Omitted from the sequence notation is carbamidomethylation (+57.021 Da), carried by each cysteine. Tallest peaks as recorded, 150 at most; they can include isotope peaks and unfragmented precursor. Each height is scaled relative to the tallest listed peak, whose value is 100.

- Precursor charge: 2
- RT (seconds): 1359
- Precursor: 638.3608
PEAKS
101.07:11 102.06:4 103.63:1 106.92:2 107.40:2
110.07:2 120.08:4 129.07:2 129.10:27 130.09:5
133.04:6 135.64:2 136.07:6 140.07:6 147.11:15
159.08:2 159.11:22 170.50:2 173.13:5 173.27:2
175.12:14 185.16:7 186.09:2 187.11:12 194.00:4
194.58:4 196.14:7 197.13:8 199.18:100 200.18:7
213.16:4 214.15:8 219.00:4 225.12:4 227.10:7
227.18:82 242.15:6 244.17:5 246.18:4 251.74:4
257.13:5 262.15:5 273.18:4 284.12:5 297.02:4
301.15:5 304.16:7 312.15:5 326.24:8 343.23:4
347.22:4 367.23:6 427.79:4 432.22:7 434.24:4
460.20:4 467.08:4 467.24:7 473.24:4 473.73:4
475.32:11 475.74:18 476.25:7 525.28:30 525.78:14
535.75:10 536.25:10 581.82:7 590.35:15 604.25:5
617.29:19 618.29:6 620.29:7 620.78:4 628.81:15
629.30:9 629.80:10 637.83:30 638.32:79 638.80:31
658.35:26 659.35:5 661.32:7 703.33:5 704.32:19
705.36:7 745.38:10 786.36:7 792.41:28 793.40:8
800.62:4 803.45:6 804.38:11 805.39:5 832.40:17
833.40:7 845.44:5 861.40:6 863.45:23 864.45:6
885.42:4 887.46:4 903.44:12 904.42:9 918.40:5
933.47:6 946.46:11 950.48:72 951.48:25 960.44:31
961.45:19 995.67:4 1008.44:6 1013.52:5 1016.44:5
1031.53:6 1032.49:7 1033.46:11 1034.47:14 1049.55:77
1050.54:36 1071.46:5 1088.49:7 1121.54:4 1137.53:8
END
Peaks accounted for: 129.10 [y1-H2O], 130.09 [y1-NH3], 147.11 [y1], 159.08 [internal SA], 159.11 [internal VS-CO], 185.16 [internal IV-CO], 187.11 [internal VS], 199.18 [a2], 200.18 [a2 13C], 213.16 [internal IV], 227.18 [b2], 246.18 [y2], 326.24 [b3], 347.22 [y3], 432.22 [y8 2+], 460.20 [internal DDKT], 467.24 [y9-NH3 2+], 475.32 [y4], 475.74 [y9 2+], 476.25 [y9 2+ 13C], 525.28 [y10 2+], 525.78 [y10 2+ 13C], 581.82 [y11 2+], 590.35 [y5], 792.41 [y7], 845.44 [y8-H2O], 863.45 [y8], 864.45 [y8 13C], 950.48 [y9], 951.48 [y9 13C], 1013.52 [b10-NH3], 1031.53 [y10-H2O], 1049.55 [y10], 1050.54 [y10 13C]
Call: LIVSASDDKTVK, probability 99%
PTMs: none; Molecular formula: C55H98N14O20; Calculated monoisotopic mass: 1274.7082 Da; Error: -0.9 ppm; Explained intensity: 48%; Observed mass: 1274.707 Da; Residues the ladder does not order: S6-D7

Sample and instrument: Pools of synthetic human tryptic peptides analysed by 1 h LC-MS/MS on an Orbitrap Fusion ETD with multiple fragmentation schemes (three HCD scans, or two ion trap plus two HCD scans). The sample: run type: standard. Fragmentation type: HCD. The peptides are synthetic standards.